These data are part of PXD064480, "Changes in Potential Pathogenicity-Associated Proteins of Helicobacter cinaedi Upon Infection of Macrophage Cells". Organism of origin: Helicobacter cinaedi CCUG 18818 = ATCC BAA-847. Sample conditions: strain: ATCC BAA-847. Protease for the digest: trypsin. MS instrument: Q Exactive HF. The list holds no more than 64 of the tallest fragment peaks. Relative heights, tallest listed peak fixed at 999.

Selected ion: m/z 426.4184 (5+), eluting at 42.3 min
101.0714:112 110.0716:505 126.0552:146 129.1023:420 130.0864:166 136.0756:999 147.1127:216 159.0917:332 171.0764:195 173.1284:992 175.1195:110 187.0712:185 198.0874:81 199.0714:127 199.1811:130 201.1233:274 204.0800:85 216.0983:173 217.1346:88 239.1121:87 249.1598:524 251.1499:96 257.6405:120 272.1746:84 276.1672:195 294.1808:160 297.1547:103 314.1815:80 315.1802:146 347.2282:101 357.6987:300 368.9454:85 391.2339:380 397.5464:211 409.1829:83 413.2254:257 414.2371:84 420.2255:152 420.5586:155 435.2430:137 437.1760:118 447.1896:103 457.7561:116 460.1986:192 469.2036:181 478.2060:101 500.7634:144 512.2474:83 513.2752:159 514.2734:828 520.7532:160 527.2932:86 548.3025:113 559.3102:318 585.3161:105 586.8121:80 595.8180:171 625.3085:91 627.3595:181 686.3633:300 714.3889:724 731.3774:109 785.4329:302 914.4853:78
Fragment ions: 175.12 = y1 +R, 276.17 = y2 +T, 413.23 = y3 +H, 514.27 = y4 +T, 257.64 = y4++, 627.36 = y5 +I, 314.18 = y5++, 714.39 = y6 +S, 357.70 = y6++, 414.24 = y7++ +I, 457.76 = y8++ +S, 513.28 = y9-NH3++, 199.07 = b2-H2O, 437.18 = b4-H2O, 478.21 = b9-H2O++, 101.07 = Imm-Q, 110.07 = Imm-H
What it could be:
1. ESTHSKDTSLQSISITHTR - 90%
Elemental formula: C87H146N28O34
Theoretical neutral mass: 2127.0556 Da
Error: -0.0 ppm
Backbone bonds with an ion: 8 of 18
Measured neutral mass: 2127.056 Da
Order not shown by the fragments: E1-Q11